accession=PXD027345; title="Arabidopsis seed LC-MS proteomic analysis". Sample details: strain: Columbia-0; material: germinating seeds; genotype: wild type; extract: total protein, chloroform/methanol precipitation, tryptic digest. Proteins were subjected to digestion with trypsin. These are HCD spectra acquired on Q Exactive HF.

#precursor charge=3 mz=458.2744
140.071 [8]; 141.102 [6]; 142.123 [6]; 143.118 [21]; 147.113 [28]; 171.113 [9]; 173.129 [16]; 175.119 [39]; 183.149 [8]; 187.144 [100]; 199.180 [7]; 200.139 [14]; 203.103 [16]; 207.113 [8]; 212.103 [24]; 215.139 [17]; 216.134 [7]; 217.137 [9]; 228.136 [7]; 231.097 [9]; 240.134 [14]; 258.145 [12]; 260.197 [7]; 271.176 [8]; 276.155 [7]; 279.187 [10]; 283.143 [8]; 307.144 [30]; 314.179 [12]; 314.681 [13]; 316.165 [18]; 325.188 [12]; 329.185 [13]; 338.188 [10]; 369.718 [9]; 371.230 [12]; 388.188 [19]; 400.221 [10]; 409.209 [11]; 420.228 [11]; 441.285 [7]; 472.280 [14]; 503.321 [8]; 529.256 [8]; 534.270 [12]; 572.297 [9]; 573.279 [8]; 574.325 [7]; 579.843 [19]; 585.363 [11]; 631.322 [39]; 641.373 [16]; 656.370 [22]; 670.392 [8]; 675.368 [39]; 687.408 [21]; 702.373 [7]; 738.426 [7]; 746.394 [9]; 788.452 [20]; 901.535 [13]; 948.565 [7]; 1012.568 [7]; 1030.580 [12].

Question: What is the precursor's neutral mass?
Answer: Result 1371.801 Da; calc: (m/z − 1.00728) × 3.

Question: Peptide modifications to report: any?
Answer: Nope.

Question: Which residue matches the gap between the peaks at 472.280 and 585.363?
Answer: The step is 113.083; leucine or isoleucine (L/I) has residue mass 113.084 and matches it.

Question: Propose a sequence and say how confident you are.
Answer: TIKEILGDKVEK
How sure: 0.99

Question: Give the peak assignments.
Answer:
y1: 147.113
a2: 187.144
b2: 215.139
y2-H2O: 258.145
y2: 276.155
y6-H2O++: 329.185
y6++: 338.188
int. IKE: 371.230
int. GDKV: 400.221
b4: 472.280
y4: 503.321
y10++: 579.843
b5: 585.363
y6: 675.368
y7: 788.452
y8: 901.535
y9-H2O: 1012.568
y9: 1030.580